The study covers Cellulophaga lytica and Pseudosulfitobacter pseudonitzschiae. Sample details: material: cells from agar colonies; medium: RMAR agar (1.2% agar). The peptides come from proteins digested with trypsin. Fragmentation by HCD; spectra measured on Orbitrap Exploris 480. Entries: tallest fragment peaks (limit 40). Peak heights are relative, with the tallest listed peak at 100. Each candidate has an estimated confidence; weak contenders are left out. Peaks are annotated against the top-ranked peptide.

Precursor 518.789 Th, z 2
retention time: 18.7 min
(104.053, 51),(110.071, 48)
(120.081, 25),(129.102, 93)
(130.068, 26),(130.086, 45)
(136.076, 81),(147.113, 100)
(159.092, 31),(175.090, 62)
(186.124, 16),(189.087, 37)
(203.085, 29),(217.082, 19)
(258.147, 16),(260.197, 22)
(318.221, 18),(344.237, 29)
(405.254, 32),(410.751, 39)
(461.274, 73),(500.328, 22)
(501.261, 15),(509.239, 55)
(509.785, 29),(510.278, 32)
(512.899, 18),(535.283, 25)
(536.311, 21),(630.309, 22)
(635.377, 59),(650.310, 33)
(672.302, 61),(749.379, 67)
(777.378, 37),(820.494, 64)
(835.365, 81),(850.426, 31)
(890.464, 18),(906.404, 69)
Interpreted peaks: imm(F) (120.08); y(1)-18 (129.10); y(1)-17 (130.09); y(1) (147.11); a(2) (189.09); b(2) (217.08); y(2) (260.20); y(7)(2+) (410.75); y(8)(2+) (461.27); precursor-18(2+) (509.79); precursor-17(2+) (510.28); y(4) (536.31); b(6) (630.31); y(5) (635.38); a(7) (749.38); b(7) (777.38); y(7) (820.49); b(8) (890.46)
Plausible peptides:
#1 DTGKVEFIK (firm)
PTMs: none | Elemental formula: C47H77N11O15 | Monoisotopic mass: 1035.5601 Da | Intensity explained: 48% | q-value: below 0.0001 | Source protein: Two component transcriptional regulator, LuxR family (Celly_0732, F0RBU8) | Protein positions: 108-116 | Taxon: Cellulophaga lytica | Measured neutral mass: 1035.563 Da
Looks chimeric with: MAYYSGMSK/2 at m/z 519.23, with b(2) (203.09); y(5) (509.24); y(6) (672.30); y(7) (835.37); y(8) (906.40)